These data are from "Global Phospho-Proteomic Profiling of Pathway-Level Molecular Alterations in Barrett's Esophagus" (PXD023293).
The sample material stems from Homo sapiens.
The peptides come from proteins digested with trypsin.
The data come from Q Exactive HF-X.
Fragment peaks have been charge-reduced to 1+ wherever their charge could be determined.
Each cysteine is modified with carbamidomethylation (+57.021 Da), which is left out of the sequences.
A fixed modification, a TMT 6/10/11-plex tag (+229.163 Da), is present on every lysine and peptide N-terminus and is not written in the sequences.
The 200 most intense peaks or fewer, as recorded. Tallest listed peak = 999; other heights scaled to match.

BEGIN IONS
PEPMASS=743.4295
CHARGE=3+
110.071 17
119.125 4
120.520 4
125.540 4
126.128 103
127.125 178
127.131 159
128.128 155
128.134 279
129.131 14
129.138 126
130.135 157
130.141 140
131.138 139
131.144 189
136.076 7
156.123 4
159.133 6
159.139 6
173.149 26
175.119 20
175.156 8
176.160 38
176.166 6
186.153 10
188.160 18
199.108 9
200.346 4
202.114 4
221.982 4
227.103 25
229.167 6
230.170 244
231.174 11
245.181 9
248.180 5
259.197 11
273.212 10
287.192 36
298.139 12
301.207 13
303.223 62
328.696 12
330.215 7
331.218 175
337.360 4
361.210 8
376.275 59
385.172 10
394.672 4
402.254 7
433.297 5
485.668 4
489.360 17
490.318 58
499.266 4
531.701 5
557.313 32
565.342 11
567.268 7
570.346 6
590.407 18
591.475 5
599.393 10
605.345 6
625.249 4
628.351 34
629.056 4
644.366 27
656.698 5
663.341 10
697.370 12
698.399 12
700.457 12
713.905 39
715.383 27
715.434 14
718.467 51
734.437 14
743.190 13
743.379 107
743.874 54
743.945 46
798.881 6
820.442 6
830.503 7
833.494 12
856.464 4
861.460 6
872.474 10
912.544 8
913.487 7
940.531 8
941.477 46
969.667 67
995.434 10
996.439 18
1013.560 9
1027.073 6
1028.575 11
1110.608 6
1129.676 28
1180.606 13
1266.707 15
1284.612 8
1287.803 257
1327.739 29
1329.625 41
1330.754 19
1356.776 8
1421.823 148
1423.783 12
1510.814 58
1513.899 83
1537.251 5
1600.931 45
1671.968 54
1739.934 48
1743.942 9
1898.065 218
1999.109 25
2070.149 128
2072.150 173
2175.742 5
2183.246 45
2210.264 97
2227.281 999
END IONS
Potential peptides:
- TPEASPEPKDQTLK, secure
Elemental formula: C90[13C]12H169N20[15N]3O31 | Calculated mass: 2227.2668 Da | Mass error: -0.1 ppm | Cleavages seen: 10 of 13 | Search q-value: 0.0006 | Source protein: 26S proteasome non-ATPase regulatory subunit 1 (PSMD1, Q99460) | Protein's organism: Homo sapiens | Measured neutral mass: 2227.267 Da | Residues the ladder does not order: P2-E3, P6-E7, P8-K9
Peak assignments:
126.128	reporter ion
127.125	reporter ion
127.131	reporter ion
128.128	reporter ion
128.134	reporter ion
129.131	reporter ion
129.138	reporter ion
130.135	reporter ion
130.141	reporter ion
131.138	reporter ion
131.144	reporter ion
230.170	intact tag
231.174	intact tag M+1
245.181	y(2)++
287.192	y(3)-NH3++
298.139	int(PEA)
303.223	a(1)
331.218	b(1)
376.275	y(1)
385.172	int(PEAS)
489.360	y(2)
557.313	b(3)
570.346	int(PKD)
590.407	y(3)
628.351	b(4)
697.370	b(5)-H2O
698.399	b(9)++
700.457	y(4)-H2O
715.383	b(5)
718.467	y(4)
833.494	y(5)
861.460	b(12)-H2O++
913.487	a(7)
940.531	y(13)-H2O++
941.477	b(7)
1287.803	y(7)
1510.814	b(10)
1513.899	y(9)
1600.931	y(10)
1671.968	y(11)
1739.934	b(12)
1898.065	y(13)